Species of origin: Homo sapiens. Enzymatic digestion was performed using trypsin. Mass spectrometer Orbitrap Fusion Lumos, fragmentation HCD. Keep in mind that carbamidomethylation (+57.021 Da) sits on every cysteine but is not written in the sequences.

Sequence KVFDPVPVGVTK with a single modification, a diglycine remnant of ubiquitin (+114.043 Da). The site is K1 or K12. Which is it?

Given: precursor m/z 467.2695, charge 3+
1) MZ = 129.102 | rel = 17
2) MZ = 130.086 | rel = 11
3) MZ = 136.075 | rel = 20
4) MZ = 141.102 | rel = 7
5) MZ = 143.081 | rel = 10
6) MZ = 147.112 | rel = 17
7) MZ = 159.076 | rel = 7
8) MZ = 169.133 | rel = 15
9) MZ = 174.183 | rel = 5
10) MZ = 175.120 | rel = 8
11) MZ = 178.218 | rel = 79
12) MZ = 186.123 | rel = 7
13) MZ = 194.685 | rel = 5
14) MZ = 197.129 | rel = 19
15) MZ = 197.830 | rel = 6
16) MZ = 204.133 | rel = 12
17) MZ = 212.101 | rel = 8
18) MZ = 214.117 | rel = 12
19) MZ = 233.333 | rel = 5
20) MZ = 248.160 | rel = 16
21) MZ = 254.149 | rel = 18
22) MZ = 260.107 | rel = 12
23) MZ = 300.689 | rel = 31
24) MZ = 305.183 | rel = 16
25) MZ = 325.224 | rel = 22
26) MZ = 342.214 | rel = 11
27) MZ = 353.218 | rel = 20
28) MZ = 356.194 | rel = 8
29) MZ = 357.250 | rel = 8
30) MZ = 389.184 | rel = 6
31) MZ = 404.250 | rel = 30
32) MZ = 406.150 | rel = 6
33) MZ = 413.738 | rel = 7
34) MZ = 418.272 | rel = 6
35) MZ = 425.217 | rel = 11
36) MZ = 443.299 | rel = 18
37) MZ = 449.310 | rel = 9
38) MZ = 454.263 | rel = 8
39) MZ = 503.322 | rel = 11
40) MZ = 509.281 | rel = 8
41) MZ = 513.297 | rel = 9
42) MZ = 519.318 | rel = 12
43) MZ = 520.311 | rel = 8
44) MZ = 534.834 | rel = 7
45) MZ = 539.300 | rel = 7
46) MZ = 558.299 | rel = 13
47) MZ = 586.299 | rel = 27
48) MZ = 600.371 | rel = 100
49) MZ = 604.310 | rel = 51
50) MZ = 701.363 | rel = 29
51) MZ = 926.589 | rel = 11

Agreement with y6++ at 300.689, y6 at 600.371 and b4 at 604.310 is found for K1 but not for K12. Site: K1. Peptide: K(gg)VFDPVPVGVTK.

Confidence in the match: 0.99
Peak identities: 147.112 y1, 248.160 y2, 404.250 y4, 503.322 y5, 600.371 y6, 300.689 y6++, 342.214 b2, 604.310 b4, 701.363 b5, 129.102 y1-H2O, 130.086 y1-NH3, 586.299 b4-H2O, 169.133 internal-PV-CO, 197.129 internal-PV, 254.149 internal-PVG, 353.218 internal-VPVG, 454.263 internal-PVGVT